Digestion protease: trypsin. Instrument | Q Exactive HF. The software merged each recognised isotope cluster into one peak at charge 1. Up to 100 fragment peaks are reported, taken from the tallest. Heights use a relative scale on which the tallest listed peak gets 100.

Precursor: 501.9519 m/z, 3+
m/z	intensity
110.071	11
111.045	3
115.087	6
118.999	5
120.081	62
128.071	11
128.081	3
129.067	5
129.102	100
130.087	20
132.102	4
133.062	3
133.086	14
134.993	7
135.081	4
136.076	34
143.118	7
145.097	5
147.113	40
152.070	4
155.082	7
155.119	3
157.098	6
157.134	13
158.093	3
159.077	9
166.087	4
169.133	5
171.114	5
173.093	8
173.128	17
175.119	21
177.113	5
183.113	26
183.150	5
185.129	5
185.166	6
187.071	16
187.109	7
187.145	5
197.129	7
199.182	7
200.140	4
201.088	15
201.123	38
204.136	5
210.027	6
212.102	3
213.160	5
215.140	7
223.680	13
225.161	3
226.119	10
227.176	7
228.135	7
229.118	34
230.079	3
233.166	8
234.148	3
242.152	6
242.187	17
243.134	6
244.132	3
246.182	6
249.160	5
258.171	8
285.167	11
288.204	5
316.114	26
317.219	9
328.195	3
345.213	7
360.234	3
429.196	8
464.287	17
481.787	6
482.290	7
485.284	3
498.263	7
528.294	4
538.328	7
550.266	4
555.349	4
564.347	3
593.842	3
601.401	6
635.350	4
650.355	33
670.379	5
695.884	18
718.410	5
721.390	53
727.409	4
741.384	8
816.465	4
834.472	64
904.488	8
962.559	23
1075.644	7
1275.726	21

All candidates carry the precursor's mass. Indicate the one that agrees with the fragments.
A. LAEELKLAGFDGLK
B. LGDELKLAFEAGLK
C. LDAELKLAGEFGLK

C
How many b and y ions does each candidate match? 4 for A, 4 for B and 15 for C.

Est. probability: 99%
Peaks accounted for: imm(F) (120.081), internal-AG (129.067), y1-H2O (129.102), y1-NH3 (130.087), internal-GL-CO (143.118), y1 (147.113), internal-LA-CO (157.134), internal-DA-CO (159.077), internal-GL (171.114), internal-AE-CO (173.093), internal-LA (185.129), internal-DA (187.071), internal-AE (201.088), a2 (201.123), internal-EL-CO (215.140), b2 (229.118), internal-LAG (242.152), y2-H2O (242.187), internal-EL (243.134), internal-DAE (316.114), y3 (317.219), b4 (429.196), y4 (464.287), y9(2+) (481.787), y9(2+) M+1 (482.290), y10(2+) (538.328), y11-H2O(2+) (593.842), y6 (650.355), b6 (670.379), y13(2+) (695.884), y7 (721.390), y8-H2O (816.465), y8 (834.472), y9 (962.559), y10 (1075.644), y12 (1275.726)